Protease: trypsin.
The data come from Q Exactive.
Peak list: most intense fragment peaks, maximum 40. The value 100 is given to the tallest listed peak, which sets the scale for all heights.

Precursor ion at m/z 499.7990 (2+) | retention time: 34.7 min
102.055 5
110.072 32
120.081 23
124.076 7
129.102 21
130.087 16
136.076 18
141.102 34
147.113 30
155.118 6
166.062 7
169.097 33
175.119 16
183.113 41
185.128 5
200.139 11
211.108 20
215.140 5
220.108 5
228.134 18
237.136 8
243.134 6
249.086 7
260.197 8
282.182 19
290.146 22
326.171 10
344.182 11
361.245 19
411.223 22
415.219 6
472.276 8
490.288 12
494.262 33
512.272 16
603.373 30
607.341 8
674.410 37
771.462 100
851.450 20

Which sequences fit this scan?
#1 INPALETIK (99%)

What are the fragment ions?
y1+ 147.113, y2+ 260.197, y3+ 361.245, y4+ 490.288, y5+ 603.373, y6+ 674.410, y7+ 771.462, b2+ 228.134, y1-H2O+ 129.102, y1-NH3+ 130.087, y4-H2O+ 472.276, y4-NH3++ 237.136, b2-NH3+ 211.108, a2+ 200.139, internal-PA-CO 141.102, internal-PA 169.097, internal-AL 185.128, internal-TI 215.140, internal-LE 243.134, internal-PAL 282.182, internal-LET-H2O 326.171, internal-LET 344.182, internal-PALE 411.223, internal-ALET 415.219, internal-PALET 512.272, immonium E 102.055

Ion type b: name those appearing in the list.
b2.

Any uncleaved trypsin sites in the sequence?
No missed cleavages.